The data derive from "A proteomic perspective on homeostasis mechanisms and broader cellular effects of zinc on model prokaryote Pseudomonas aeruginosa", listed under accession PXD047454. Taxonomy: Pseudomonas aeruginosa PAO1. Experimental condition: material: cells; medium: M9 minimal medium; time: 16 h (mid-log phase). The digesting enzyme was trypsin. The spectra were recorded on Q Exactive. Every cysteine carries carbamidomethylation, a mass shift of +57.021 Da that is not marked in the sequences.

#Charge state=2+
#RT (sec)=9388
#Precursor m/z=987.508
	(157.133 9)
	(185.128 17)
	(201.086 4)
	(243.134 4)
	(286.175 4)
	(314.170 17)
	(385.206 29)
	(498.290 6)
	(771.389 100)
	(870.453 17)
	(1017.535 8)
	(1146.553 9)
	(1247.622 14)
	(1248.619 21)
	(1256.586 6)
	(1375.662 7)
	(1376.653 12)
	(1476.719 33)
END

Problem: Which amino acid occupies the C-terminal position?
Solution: R, arginine.

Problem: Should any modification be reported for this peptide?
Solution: No.

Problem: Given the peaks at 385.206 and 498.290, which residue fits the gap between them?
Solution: A residue mass of 113.084, that of leucine or isoleucine (L/I), matches the observed gap of 113.084.

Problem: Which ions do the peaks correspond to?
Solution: 771.389 y_7; 870.453 y_8; 1017.535 y_9; 1146.553 y_10; 1247.622 y_11; 1375.662 y_12; 1476.719 y_13; 185.128 b_2; 314.170 b_3; 385.206 b_4; 498.290 b_5; 157.133 a_2; 286.175 a_3; 201.086 int. EA; 243.134 int. LE; 1248.619 y_11 isotope

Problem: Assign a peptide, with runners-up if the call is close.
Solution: ALEAITQTEFVPGWGQAR - 99%

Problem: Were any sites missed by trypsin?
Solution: Zero.

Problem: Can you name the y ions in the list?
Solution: y7, y8, y9, y10, y11, y12 and y13.

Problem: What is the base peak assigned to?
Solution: The signal at m/z 771.389 corresponds to y_7, namely the last 7 residues (PGWGQAR), charge 1+.